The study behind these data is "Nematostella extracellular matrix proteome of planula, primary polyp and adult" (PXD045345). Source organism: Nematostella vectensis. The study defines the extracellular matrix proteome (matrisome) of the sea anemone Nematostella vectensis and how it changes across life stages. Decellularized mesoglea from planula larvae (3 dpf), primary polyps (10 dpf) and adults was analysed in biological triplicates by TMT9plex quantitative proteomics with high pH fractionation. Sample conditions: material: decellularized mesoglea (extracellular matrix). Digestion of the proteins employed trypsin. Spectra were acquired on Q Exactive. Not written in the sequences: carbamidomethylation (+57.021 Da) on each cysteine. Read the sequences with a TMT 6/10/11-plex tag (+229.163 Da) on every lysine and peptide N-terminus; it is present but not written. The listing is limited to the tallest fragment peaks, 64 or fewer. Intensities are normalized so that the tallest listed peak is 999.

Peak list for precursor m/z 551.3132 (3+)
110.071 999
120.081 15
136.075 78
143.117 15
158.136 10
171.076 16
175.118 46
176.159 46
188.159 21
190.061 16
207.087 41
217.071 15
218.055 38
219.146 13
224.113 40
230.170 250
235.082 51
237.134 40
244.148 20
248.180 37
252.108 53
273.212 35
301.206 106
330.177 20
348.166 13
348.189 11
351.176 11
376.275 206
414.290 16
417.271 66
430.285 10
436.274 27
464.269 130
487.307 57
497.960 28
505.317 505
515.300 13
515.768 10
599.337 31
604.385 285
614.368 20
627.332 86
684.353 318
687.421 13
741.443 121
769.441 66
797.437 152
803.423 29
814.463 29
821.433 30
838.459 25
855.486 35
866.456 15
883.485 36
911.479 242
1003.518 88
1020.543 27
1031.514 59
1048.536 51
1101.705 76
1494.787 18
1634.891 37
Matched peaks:
376.275  y1 +K
505.317  y2 +E
604.385  y3 +V
741.443  y4 +H
855.486  y5 +N
301.206  b1 +A
464.269  b2 +Y
627.332  b3 +Y
684.353  b4 +G
797.437  b5 +I
911.479  b6 +N
1048.536  b7 +H
487.307  y2-H2O
838.459  y5-NH3
1031.514  b7-NH3
515.768  b7-H2O^2+
273.212  a1
436.274  a2
599.337  a3
769.441  a5
883.485  a6
1020.543  a7
224.113  internal-NH-CO
237.134  internal-HV
252.108  internal-NH
351.176  internal-NHV
110.071  imm H
136.075  imm Y
230.170  intact tag
Best hit: AYYGINHVEK
How sure: confident
Modifications: only the fixed ones; Elemental formula: C71[13C]8H120N16[15N]2O20; Mass error: +2.6 ppm; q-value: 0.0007; From protein: Protein pelota homolog (NEMVEDRAFT_v1g169895, A7SF30); Measured neutral mass: 1650.918 Da; Residues whose order the peaks leave open: none